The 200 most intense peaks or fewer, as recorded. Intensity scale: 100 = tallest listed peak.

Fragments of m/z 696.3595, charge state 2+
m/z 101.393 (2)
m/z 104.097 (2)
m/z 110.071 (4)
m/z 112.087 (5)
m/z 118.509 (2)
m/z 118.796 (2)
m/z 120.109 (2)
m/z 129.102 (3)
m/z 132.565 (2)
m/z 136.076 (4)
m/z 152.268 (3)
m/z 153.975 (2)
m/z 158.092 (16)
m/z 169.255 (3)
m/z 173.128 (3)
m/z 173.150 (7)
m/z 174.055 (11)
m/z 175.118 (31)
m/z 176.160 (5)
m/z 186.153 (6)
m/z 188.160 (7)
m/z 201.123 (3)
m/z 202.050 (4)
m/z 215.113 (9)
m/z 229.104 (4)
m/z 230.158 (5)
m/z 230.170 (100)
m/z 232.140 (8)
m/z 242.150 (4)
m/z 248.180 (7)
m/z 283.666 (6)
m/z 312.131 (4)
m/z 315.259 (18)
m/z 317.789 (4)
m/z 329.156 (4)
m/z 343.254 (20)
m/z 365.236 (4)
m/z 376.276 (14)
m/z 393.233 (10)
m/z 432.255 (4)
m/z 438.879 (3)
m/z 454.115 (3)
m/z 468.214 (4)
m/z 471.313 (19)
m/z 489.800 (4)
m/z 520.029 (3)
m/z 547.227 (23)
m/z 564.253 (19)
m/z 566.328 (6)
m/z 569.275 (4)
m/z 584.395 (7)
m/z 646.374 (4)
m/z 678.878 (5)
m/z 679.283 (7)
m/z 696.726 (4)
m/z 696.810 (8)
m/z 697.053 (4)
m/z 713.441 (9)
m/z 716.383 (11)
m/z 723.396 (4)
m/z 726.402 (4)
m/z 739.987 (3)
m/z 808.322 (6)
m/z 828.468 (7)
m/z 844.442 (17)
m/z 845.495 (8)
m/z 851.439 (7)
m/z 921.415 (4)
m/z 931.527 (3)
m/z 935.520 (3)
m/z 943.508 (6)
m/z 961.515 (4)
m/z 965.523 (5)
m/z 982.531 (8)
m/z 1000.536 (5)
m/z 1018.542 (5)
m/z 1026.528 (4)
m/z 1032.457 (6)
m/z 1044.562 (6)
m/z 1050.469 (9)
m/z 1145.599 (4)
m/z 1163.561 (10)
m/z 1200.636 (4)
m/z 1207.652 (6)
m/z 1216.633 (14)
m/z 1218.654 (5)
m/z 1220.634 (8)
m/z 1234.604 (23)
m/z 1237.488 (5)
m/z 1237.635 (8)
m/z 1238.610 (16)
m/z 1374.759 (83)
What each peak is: 175.118 is y1, 232.140 is y2, 564.253 is y4, 679.283 is y5, 808.322 is y6, 921.415 is y7, 343.254 is b1, 471.313 is b2, 584.395 is b3, 713.441 is b4, 828.468 is b5, 158.092 is y1-NH3, 215.113 is y2-NH3, 329.156 is y3-NH3, 547.227 is y4-NH3, 315.259 is a1, 112.087 is immonium R-NH3, 230.170 is cleaved tag
Proposed peptide: (+229.16)-IQLEDW(+31.99)NGR (90%)
Elemental formula: C57[13C]4H95N16[15N]O20 | Calculated mass: 1390.7044 Da | Cleavages seen: 7 of 8 | Protein: Fibrinogen gamma chain (FGG, A0A8P0TNR1) | Species: Canis lupus | Order not fixed by the main ion series: W6-N7

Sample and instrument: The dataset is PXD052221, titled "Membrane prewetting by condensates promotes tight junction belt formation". Sample: Canis lupus familiaris. The sample: strain: MDCK-II. For digestion, trypsin was used. The data come from Orbitrap Fusion Lumos.